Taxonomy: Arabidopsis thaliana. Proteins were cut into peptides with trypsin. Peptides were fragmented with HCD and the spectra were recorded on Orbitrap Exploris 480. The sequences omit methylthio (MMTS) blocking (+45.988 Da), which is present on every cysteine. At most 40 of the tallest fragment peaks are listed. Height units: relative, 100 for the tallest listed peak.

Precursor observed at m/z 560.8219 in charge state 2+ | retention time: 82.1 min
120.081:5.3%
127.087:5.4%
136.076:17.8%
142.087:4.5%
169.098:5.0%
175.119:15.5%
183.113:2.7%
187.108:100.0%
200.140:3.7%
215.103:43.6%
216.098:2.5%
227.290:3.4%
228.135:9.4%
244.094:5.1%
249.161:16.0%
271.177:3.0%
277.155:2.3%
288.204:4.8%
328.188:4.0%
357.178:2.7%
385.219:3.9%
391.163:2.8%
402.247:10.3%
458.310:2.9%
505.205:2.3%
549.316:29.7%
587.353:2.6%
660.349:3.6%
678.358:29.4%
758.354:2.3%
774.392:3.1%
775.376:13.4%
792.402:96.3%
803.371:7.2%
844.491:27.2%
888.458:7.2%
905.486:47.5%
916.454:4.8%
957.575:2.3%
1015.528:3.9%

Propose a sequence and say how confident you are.
YIGSIEGLIR
Est. probability: 99%

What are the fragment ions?
175.12	y1
288.20	y2
458.31	y4
587.35	y5
844.49	y8
957.58	y9
277.16	b2
271.18	y2-17
249.16	a2
136.08	immonium Y

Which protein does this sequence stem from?
ATP-dependent helicase BRM (BRM, Q6EVK6), residues 1466 to 1475; the same sequence is also encoded elsewhere (other genes: 3).

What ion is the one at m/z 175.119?
At m/z 175.119: y1, corresponding to the last residue (R), charge 1+.

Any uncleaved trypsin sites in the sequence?
It has none.